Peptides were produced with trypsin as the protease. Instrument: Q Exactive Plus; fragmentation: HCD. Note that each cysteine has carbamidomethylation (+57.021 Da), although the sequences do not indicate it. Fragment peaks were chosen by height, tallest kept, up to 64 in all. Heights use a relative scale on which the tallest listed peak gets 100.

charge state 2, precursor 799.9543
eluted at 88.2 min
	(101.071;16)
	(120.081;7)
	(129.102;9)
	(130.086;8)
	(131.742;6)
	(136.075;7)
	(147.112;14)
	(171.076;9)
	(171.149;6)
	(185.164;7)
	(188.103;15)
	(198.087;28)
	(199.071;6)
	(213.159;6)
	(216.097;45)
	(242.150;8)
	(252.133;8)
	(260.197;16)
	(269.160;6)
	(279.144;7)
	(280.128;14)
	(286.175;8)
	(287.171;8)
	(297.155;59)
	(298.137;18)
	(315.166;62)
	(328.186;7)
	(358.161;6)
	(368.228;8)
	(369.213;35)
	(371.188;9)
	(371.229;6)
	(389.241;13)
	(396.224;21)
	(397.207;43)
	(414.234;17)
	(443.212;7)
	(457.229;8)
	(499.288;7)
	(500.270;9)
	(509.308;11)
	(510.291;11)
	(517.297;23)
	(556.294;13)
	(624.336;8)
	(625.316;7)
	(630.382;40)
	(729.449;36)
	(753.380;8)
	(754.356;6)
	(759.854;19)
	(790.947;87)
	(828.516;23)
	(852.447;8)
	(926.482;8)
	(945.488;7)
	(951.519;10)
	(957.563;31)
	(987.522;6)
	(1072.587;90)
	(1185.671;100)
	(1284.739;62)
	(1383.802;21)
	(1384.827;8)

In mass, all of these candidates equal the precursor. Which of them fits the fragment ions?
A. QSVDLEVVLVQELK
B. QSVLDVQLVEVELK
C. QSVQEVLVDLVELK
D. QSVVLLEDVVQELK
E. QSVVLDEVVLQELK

E.

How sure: almost certain
Explained peaks:
101.071  a1
129.102  y1-H2O
130.086  y1-NH3
147.112  y1
185.164  int. VL-CO
188.103  a2
198.087  b2-H2O
199.071  b2-NH3
213.159  int. VL
216.097  b2
242.150  int. LQ
260.197  y2
286.175  int. SVV
287.171  a3
297.155  b3-H2O
298.137  b3-NH3
315.166  b3
328.186  int. VLD
358.161  int. LDE
371.229  y3-H2O
389.241  y3
396.224  b4-H2O
397.207  b4-NH3
414.234  b4
443.212  int. DEVV
457.229  int. VLDE
499.288  y4-H2O
500.270  y4-NH3
509.308  b5-H2O
510.291  b5-NH3
517.297  y4
624.336  b6-H2O
625.316  b6-NH3
630.382  y5
729.449  y6
753.380  b7-H2O
754.356  b7-NH3
790.947  p-H2O^2+
828.516  y7
852.447  b8-H2O
951.519  b9-H2O
957.563  y8
1072.587  y9
1185.671  y10
1284.739  y11
1383.802  y12